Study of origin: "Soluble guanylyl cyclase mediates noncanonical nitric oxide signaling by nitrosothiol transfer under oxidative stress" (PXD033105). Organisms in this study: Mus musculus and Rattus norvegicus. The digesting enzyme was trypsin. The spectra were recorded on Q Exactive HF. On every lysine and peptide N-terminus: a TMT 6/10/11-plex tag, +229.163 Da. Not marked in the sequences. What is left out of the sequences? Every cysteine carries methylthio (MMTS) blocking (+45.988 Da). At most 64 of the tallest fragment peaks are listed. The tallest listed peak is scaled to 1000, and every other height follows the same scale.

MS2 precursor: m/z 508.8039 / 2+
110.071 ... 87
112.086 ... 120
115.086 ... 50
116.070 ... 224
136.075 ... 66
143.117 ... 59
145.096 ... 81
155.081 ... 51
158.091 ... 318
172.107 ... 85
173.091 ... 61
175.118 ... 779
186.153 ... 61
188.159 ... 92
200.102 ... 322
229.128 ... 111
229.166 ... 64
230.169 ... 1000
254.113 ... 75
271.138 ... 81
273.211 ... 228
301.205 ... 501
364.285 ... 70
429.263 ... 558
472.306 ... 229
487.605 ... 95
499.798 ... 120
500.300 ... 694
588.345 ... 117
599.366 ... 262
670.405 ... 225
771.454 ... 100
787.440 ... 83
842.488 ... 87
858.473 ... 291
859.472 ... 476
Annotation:
* 112.086 = immonium R-NH3
* 145.096 = int(AT-CO)
* 155.081 = int(AT-H2O)
* 158.091 = y1-NH3+
* 172.107 = int(QA-CO)
* 173.091 = int(AT)
* 175.118 = y1+
* 200.102 = int(QA)
* 229.128 = y2-NH3+
* 230.169 = cleaved tag
* 273.211 = a1+
* 301.205 = b1+
* 429.263 = b2+
* 472.306 = a3+
* 499.798 = p-H2O++
* 500.300 = b3+
* 588.345 = y6+
* 599.366 = b4+
* 670.405 = b5+
* 771.454 = b6+
* 842.488 = b7+
Putative peptide: AQAVATAR
Certainty: 99%
PTMs: only the fixed ones
Calculated monoisotopic mass: 1015.5977 Da
Precursor error: -4.4 ppm
Matched intensity: 76%
Bond coverage: 7 of 7
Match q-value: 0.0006
Protein's organism: Rattus norvegicus
Precursor neutral mass: 1015.593 Da